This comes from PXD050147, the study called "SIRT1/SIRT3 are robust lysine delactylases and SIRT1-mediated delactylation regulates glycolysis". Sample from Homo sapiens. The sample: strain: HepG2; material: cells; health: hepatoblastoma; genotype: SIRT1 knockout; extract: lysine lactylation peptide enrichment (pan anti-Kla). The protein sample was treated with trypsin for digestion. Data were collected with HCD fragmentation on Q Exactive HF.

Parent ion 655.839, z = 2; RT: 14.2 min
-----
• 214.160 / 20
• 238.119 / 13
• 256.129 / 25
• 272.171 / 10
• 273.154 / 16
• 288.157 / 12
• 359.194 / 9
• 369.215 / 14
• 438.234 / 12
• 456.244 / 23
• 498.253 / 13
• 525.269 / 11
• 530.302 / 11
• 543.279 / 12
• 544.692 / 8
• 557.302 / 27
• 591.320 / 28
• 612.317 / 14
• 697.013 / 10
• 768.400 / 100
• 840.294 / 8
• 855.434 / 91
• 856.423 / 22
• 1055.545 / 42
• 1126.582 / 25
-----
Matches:
1. SPAK(lac)SPNPSTPR, probability 0.75
Fragment matches: 238.119 = b3-H2O | 256.129 = b3 | 272.171 = y2 | 288.157 = int K(lac)S | 359.194 = int AK(lac)S | 369.215 = int PAK(lac) | 438.234 = b4-H2O | 456.244 = b4 | 525.269 = b5-H2O | 543.279 = b5 | 557.302 = y5 | 612.317 = y11++ | 768.400 = y7 | 855.434 = y8 | 1055.545 = y9 | 1126.582 = y10